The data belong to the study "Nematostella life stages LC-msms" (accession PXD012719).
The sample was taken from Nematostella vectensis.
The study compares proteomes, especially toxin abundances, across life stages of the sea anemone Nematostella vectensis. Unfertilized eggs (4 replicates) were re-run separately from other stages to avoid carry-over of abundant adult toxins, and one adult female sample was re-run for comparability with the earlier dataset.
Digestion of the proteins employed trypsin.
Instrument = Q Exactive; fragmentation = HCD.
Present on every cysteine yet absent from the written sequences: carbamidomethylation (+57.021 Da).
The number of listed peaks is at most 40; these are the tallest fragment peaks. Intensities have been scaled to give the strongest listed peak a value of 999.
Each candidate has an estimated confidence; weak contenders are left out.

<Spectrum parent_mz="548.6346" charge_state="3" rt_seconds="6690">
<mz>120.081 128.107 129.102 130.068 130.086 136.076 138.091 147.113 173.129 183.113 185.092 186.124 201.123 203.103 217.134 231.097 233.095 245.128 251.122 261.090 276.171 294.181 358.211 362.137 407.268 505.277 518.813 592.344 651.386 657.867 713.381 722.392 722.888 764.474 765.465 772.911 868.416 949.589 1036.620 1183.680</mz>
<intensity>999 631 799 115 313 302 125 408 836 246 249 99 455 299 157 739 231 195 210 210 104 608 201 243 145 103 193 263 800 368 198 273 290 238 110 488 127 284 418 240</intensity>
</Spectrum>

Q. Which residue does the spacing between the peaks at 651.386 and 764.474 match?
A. Observed 113.088, residue mass 113.084, matched to leucine or isoleucine (L/I).

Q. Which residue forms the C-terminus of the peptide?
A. The residue is lysine (K).

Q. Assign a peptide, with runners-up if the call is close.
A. VTEMFSGKLPFLFK
Est. probability: 99%
Other contenders: none found

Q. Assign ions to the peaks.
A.
ion	m/z
imm F	120.081
a2+	173.129
y5+	651.386
y1-H2O+	129.102
internal TE	231.097
y2+	294.181
y13++	772.911
b2+	201.123
y9+	1036.620
y1+	147.113
y11++	657.867
y1-NH3+	130.086
internal TE-CO	203.103
y12++ isotope	722.888
y8+	949.589
y12++	722.392
y10++	592.344
b2-H2O+	183.113
internal TEM	362.137
y10+	1183.680
y6+	764.474
internal EM-CO	233.095
internal EM	261.090
internal LPF	358.211
y12-H2O++	713.381
internal PF	245.128
y9++	518.813
internal PF-CO	217.134
y3+	407.268
y2-H2O+	276.171
internal GK	186.124

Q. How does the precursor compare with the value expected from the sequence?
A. m/z calculated: 548.6337. Resulting error: +1.6 ppm.